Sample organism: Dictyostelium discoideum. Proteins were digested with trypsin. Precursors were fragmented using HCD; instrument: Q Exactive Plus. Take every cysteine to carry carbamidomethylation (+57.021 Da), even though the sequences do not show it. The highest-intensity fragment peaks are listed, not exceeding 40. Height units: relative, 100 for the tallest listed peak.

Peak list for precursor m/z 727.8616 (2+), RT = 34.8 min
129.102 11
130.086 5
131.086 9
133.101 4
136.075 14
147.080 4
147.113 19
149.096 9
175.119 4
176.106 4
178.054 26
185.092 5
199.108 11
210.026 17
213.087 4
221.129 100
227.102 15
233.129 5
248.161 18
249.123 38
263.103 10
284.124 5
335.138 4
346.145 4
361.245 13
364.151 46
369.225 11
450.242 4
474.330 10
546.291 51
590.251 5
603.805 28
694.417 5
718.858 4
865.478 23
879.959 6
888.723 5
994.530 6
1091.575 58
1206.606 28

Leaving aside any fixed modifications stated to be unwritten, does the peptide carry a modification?
No, none.

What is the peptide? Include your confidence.
  TFDPEGNGYILTK [99%]

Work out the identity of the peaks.
129.102: y1-H2O+, 130.086: y1-NH3+, 136.075: imm. Y, 147.113: y1+, 185.092: DP-CO internal, 199.108: PE-CO internal, 213.087: DP internal, 221.129: a2+, 227.102: PE internal, 248.161: y2+, 249.123: b2+, 263.103: FD internal, 284.124: PEG internal, 335.138: NGY internal, 361.245: y3+, 364.151: b3+, 474.330: y4+, 546.291: y10++, 590.251: b5+, 603.805: y11++, 694.417: y6+, 718.858: parent-H2O++, 865.478: y8+, 994.530: y9+, 1091.575: y10+, 1206.606: y11+

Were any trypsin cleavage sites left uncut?
None.

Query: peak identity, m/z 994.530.
The ion at m/z 994.530 is y9+, corresponding to the last 9 residues (EGNGYILTK), charge 1+.

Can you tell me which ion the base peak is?
m/z: 221.129 | Ion: a2+ | Description: the first 2 residues (TF), charge 1+, minus CO